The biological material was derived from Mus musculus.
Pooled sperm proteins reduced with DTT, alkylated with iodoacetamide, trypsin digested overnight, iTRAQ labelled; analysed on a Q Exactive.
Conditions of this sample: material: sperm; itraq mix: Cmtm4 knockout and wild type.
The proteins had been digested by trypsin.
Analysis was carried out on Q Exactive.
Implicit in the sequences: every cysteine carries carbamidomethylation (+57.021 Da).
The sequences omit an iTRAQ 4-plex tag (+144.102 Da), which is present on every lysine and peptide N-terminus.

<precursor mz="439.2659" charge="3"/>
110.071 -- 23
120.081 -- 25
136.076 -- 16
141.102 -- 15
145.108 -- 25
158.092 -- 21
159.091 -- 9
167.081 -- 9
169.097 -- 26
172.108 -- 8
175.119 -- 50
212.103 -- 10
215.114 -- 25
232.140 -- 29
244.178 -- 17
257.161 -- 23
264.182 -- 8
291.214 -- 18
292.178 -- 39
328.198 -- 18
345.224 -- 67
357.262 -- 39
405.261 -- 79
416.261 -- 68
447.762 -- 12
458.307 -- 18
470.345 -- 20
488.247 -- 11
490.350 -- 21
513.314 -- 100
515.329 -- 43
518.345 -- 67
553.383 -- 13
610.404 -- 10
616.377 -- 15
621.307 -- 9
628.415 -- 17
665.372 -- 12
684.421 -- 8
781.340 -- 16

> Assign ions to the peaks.
175.12 [y1], 232.14 [y2], 345.22 [y3], 416.26 [y4], 513.31 [y5], 257.16 [y5^2], 292.18 [b1], 405.26 [b2], 518.35 [b3], 158.09 [y1-NH3], 215.11 [y2-NH3], 328.20 [y3-NH3], 684.42 [b5-H2O], 264.18 [a1], 490.35 [a3], 141.10 [int(PA-CO)], 169.10 [int(PA)], 120.08 [imm F], 145.11 [intact tag]

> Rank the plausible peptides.
FLLPSTPALGR, secure

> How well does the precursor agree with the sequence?
Error in ppm: -1.7 (calculated m/z 439.2667).

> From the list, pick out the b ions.
b1, b2 and b3.

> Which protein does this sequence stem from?
Choline transporter-like protein 4 (Slc44a4, Q91VA1), residues 167 to 177.